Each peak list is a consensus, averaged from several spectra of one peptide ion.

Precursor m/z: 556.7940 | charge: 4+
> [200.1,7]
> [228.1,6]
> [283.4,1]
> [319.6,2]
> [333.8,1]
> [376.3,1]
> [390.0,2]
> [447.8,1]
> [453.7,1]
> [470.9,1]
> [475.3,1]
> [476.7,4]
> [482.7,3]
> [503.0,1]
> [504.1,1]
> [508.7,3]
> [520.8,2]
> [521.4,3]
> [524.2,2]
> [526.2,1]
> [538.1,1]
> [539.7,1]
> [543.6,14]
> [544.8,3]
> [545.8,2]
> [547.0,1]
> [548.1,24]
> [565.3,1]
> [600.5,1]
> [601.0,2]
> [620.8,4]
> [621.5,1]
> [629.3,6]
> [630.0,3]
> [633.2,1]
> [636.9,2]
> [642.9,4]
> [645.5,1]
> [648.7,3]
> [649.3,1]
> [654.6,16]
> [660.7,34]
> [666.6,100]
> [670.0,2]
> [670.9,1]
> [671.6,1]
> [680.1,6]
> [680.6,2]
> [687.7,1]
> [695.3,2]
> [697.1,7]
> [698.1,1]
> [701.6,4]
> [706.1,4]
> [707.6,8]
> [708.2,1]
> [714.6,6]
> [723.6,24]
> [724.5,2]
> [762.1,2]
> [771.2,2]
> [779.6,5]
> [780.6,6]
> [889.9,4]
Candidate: NIAM[Oxidation]GYISTGLHQVGTPAHIK
Estimated confidence: 0.99
Chemical formula: C98H158N28O29S; Protein: Probable aminomethyltransferase, mitochondrial (gcv1, O14110); Residues: 345-365; Taxon: Schizosaccharomyces pombe; Stretches of unproven order: N1-I7, T9-G10, L11-V14, T16-K21
Ions assigned:
> [200.1,7] = unknown
> [228.1,6] = unknown
> [283.4,1] = unknown
> [319.6,2] = unknown
> [333.8,1] = unknown
> [376.3,1] = unknown
> [390.0,2] = unknown
> [447.8,1] = unknown
> [453.7,1] = unknown
> [470.9,1] = unknown
> [475.3,1] = unknown
> [476.7,4] = unknown
> [482.7,3] = unknown
> [503.0,1] = unknown
> [504.1,1] = unknown
> [508.7,3] = unknown
> [520.8,2] = unknown
> [521.4,3] = unknown
> [524.2,2] = unknown
> [526.2,1] = unknown
> [538.1,1] = unknown
> [539.7,1] = unknown
> [543.6,14] = unknown
> [544.8,3] = unknown
> [545.8,2] = unknown
> [547.0,1] = unknown
> [548.1,24] = unknown
> [565.3,1] = unknown
> [600.5,1] = unknown
> [601.0,2] = y11++
> [620.8,4] = unknown
> [621.5,1] = unknown
> [629.3,6] = unknown
> [630.0,3] = unknown
> [633.2,1] = unknown
> [636.9,2] = unknown
> [642.9,4] = unknown
> [645.5,1] = unknown
> [648.7,3] = unknown
> [649.3,1] = unknown
> [654.6,16] = unknown
> [660.7,34] = y19-H2O+++
> [666.6,100] = y6
> [670.0,2] = unknown
> [670.9,1] = unknown
> [671.6,1] = unknown
> [680.1,6] = y13++
> [680.6,2] = unknown
> [687.7,1] = unknown
> [695.3,2] = unknown
> [697.1,7] = unknown
> [698.1,1] = unknown
> [701.6,4] = unknown
> [706.1,4] = unknown
> [707.6,8] = unknown
> [708.2,1] = unknown
> [714.6,6] = unknown
> [723.6,24] = y7
> [724.5,2] = y7 isotope
> [762.1,2] = unknown
> [771.2,2] = unknown
> [779.6,5] = b7
> [780.6,6] = unknown
> [889.9,4] = unknown

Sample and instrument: Organism: Schizosaccharomyces pombe. Method used for fragmentation: CID. The fragment scans are low resolution (about ±0.5 m/z).